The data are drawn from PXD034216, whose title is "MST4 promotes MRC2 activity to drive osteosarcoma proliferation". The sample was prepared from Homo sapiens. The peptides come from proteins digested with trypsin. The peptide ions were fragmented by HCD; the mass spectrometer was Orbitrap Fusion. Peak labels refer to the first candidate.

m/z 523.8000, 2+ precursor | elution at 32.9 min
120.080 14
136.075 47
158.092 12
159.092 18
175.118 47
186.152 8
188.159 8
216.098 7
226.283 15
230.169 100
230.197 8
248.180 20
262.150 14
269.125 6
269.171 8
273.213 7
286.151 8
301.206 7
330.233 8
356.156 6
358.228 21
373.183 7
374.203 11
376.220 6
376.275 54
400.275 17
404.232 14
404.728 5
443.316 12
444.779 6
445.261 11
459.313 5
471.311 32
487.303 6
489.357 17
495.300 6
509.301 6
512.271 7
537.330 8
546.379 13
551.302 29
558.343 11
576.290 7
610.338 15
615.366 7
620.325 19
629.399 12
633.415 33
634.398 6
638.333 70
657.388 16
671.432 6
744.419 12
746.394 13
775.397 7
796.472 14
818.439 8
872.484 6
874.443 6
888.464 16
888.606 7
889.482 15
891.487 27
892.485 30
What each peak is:
175.12 → y1
576.29 → y4
746.39 → y6
301.21 → b1
358.23 → b2
471.31 → b3
657.39 → b4
744.42 → b5
872.48 → b6
158.09 → y1-NH3
286.15 → y2-NH3
373.18 → y3-NH3
273.21 → a1
330.23 → a2
443.32 → a3
629.40 → a4
159.09 → imm(W)
230.17 → whole tag
Sequence: (+229.16)-AGLWSQR
Match probability: 98%
Modified residues: a TMT 6/10/11-plex tag on the N-terminus
Formula: C44[13C]4H76N13[15N]O12
Monoisotopic mass: 1045.5872 Da
Mass error: -1.6 ppm
Protein: E1A-binding protein p400 (EP400, Q96L91)
Protein's organism: Homo sapiens
Stretches of unproven order: none